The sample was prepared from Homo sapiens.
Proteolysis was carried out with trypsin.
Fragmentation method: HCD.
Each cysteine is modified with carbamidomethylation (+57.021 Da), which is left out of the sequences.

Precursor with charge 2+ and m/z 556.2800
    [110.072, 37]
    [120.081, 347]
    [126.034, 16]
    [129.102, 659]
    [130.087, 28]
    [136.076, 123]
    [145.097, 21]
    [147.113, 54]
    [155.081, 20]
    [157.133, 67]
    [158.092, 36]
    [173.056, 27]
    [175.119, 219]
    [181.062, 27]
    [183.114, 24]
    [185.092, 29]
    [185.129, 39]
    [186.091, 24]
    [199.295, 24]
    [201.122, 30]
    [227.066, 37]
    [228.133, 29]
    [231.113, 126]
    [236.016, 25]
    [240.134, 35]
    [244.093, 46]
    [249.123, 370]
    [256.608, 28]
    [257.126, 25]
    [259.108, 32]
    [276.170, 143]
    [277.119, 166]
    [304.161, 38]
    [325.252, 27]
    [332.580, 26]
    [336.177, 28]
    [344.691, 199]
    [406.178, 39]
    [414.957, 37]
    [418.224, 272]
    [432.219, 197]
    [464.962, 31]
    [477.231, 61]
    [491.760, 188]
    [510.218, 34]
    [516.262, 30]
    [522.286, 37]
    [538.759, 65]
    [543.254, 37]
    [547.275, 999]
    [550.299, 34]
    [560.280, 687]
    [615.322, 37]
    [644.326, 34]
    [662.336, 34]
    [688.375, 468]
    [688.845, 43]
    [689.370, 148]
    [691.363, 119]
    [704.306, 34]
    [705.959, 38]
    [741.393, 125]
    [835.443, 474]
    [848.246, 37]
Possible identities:
#1 EFFKQQER (0.99)
PTMs: none
Elemental formula: C50H74N14O15
Monoisotopic mass: 1110.5458 Da
Precursor mass error: -0.3 ppm
From protein: Drebrin (DBN1, Q16643)
Neutral mass: 1110.545 Da
Residues whose order the peaks leave open: none
Peak identities:
* 547.28 = precursor-H2O++
* 560.28 = y4
* 835.44 = y6
* 688.38 = y5
* 249.12 = a2
* 120.08 = F immonium
* 418.22 = y6++
* 175.12 = y1
* 344.69 = y5++
* 432.22 = y3
* 491.76 = y7++
* 277.12 = b2
* 276.17 = FK internal
* 406.18 = b3-H2O
* 304.16 = y2
* 543.25 = y4-NH3
* 158.09 = y1-NH3
* 662.34 = b5-H2O
* 259.11 = b2-H2O
* 336.18 = y5-NH3++
* 257.13 = QQ internal